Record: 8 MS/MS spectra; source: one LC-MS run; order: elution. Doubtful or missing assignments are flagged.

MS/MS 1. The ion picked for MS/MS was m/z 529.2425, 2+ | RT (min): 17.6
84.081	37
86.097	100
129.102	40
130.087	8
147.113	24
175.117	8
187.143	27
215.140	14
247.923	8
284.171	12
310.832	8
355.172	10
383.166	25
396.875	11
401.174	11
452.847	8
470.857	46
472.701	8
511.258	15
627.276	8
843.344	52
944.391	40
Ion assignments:
147.113,y1+ +K
284.171,y2+ +H
843.344,y7+
944.391,y8+ +T
472.701,y8++
215.140,b2+ +LT
129.102,y1-H2O+
130.087,y1-NH3+
187.143,a2+
84.081,immonium K-NH3
86.097,immonium L/I
Peptide call: LTEADDEHK
Match confidence: leaning

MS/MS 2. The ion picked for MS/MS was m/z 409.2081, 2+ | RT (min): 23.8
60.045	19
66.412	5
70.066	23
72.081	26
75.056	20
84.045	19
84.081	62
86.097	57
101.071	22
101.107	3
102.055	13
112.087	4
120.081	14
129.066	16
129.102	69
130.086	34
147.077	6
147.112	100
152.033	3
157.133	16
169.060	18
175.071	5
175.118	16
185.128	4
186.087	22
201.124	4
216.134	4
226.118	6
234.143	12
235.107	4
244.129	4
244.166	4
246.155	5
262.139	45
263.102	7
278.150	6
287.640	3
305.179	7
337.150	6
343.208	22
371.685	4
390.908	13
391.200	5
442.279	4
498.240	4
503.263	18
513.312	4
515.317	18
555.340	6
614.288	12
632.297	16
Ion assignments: nothing assigned
Peptide call: unknown

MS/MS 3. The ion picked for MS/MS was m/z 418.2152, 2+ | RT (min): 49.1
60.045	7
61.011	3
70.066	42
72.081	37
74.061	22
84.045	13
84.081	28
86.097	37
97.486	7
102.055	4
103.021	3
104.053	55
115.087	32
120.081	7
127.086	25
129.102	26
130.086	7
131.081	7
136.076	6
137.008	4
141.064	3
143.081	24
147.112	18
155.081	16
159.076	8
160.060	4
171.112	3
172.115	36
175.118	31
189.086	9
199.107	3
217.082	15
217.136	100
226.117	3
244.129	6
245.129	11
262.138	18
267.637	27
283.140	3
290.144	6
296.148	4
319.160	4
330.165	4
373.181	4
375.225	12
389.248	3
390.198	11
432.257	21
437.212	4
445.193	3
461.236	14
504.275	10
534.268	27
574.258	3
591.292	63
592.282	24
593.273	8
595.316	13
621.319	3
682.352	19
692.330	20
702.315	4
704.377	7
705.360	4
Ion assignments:
147.112,y1+ +K
262.138,y2+ +D
375.225,y3+ +I
504.275,y4+ +E
591.292,y5+ +S
296.148,y5++
704.377,y6+ +I
245.129,b2+ +MI
129.102,y1-H2O+
130.086,y1-NH3+
244.129,y2-H2O+
574.258,y5-NH3+
217.136,a2+
330.165,ISE internal
445.193,SEID internal
60.045,immonium S
84.045,immonium E-H2O
84.081,immonium K-NH3
86.097,immonium L/I
102.055,immonium E
104.053,immonium M
Peptide call: MISEIDK
Match confidence: fairly confident

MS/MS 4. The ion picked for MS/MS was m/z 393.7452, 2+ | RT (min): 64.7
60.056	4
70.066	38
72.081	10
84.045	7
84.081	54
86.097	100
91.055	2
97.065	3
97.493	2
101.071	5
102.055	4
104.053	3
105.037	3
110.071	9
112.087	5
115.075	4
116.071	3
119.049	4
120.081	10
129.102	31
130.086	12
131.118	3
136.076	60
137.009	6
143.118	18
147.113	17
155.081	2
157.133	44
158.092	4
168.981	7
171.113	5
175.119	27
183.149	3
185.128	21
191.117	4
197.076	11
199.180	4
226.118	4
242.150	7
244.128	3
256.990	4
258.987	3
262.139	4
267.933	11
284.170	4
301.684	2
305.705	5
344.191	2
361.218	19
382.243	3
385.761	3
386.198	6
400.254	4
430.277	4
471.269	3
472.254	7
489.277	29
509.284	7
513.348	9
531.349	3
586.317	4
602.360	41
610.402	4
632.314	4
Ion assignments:
175.119,y1+ +R
361.218,y3+ +SV
489.277,y4+ +Q
602.360,y5+ +L
301.684,y5++
185.128,b2+ +AL
158.092,y1-NH3+
344.191,y3-NH3+
471.269,y4-H2O+
472.254,y4-NH3+
157.133,a2+
242.150,LQ internal
72.081,immonium V
84.045,immonium Q-NH3
86.097,immonium L/I
101.071,immonium Q
112.087,immonium R-NH3
Peptide call: ALLQSVR
Match confidence: tentative

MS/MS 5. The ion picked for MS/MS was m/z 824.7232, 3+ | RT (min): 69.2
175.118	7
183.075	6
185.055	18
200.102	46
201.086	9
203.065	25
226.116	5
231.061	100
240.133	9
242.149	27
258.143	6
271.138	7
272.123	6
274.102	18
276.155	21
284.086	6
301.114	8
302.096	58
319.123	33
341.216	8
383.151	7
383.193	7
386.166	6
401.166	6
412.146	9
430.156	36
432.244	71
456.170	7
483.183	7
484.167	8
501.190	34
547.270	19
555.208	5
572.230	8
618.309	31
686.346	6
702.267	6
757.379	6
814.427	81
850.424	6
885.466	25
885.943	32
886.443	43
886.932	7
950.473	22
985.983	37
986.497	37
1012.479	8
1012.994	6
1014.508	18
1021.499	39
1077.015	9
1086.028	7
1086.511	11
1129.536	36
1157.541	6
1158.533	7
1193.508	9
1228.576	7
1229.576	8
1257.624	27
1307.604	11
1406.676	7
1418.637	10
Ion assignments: nothing assigned
Peptide call: no reliable match
Several fragments fit a peptide of similar m/z: DDAQAAEAEANKKDEAPVADGVEK [z=3] - b2+ 231.061, y2+ 276.155, b3+ 302.096, b4+ 430.156, y4+ 432.244, b5+ 501.190, y5+ 547.270, b6+ 572.230, y6+ 618.309, y8+ 814.427, y9+ 885.466, y10+ 1014.508, y11+ 1129.536, y12+ 1257.624

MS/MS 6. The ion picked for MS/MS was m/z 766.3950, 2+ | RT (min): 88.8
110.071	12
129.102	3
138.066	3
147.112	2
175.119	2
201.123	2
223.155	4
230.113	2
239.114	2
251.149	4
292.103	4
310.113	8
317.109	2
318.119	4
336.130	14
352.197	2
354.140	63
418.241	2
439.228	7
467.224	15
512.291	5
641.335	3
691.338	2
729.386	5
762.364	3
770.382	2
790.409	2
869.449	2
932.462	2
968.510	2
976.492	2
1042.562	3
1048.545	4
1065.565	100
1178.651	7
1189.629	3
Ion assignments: nothing assigned
Peptide call: not identified

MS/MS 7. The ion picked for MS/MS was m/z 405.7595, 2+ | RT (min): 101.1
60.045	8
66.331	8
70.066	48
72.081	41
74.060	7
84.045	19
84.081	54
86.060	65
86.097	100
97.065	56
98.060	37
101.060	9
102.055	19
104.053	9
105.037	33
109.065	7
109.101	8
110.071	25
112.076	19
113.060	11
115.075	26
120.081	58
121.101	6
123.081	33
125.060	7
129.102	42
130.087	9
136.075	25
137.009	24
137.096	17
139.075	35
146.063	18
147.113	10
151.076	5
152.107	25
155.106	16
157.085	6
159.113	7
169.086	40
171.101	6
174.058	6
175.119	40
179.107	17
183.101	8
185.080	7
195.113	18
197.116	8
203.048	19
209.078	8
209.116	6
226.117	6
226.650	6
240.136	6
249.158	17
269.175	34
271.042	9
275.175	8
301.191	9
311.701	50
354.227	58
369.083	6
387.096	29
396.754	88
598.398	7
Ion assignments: nothing assigned
Peptide call: unidentified

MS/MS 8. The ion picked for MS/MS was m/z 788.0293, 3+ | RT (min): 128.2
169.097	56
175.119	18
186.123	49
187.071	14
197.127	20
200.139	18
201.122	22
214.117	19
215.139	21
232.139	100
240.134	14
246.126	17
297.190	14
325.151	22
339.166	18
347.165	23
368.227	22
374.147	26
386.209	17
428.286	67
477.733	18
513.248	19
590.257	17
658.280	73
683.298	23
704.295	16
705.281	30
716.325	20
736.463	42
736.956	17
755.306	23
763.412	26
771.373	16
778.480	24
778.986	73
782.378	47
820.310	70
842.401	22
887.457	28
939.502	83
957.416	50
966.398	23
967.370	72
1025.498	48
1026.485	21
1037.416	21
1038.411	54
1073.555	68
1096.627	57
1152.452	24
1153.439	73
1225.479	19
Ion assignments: nothing assigned
Peptide call: no reliable match

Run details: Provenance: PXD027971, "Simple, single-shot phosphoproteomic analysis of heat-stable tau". Organisms in this study: Macaca mulatta and Rattus norvegicus. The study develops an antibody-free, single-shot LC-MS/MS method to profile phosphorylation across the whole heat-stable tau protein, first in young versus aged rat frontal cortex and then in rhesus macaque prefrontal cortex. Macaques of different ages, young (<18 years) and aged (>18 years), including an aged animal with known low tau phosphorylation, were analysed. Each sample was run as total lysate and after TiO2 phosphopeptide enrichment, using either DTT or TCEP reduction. The protease here was trypsin. Tandem mass spectra were obtained on Q Exactive.